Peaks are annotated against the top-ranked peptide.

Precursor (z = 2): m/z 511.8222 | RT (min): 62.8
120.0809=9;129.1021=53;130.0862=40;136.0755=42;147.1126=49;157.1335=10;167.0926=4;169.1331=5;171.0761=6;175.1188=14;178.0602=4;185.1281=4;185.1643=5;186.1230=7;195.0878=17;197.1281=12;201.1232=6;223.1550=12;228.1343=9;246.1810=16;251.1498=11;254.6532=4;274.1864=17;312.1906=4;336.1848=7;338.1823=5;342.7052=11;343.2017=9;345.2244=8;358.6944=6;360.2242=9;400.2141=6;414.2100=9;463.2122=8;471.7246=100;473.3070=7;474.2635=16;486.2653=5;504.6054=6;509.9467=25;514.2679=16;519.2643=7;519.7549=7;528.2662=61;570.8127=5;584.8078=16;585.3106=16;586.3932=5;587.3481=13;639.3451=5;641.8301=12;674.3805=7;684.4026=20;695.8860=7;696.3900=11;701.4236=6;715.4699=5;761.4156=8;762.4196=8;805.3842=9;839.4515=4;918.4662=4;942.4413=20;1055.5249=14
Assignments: {"y1-H2O": 129.10, "y1-NH3": 130.09, "y1": 147.11, "a2": 167.09, "b2": 195.09, "y7": 715.47}
Rank 1: GHLSAILAIK
ID confidence: highly likely
Calculated mass: 1021.6284 Da; Intensity explained: 19%; Bond coverage: 3 of 9; From protein: Tumor necrosis factor alpha-induced protein 2 (TNFAIP2, Q03169); Organism: Homo sapiens; Order taken from the database: G1-H2, S4-I9

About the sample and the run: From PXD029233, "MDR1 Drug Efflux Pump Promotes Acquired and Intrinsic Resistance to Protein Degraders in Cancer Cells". Sample organism: Homo sapiens. Cleaved with trypsin. Fragmentation type: HCD.